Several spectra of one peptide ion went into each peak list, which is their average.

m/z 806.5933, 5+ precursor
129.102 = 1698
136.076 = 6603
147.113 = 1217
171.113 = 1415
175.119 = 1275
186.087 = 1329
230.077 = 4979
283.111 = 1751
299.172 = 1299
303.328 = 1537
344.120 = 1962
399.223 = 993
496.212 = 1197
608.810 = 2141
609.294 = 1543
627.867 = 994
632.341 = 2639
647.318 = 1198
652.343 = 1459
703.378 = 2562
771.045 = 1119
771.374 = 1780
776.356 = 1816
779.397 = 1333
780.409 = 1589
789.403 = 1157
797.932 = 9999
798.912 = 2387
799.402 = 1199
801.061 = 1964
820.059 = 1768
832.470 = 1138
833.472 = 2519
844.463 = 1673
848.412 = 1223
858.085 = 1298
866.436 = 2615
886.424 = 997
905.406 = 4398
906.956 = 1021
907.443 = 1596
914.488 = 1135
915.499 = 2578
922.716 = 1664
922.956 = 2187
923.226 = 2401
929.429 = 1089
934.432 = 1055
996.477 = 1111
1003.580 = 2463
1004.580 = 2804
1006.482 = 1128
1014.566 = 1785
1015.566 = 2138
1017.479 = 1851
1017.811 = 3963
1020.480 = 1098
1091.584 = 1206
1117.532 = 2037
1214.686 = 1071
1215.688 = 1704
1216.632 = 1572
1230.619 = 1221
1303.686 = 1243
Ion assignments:
mz,ion
136.08,imm. Y
1017.81,b26^3 M+1
632.34,y5
866.44,y7
703.38,y6
1017.48,b26^3
129.10,y1-H2O
907.44,b16^2
147.11,y1
799.40,b14^2
Assignment: YYQGTPSPVKHPELTDM[Oxidation]VIFRENSEDIYAGIEWK
Confidence: 60%
Also possible: none

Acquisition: Species: Escherichia coli. Acquired with HCD fragmentation.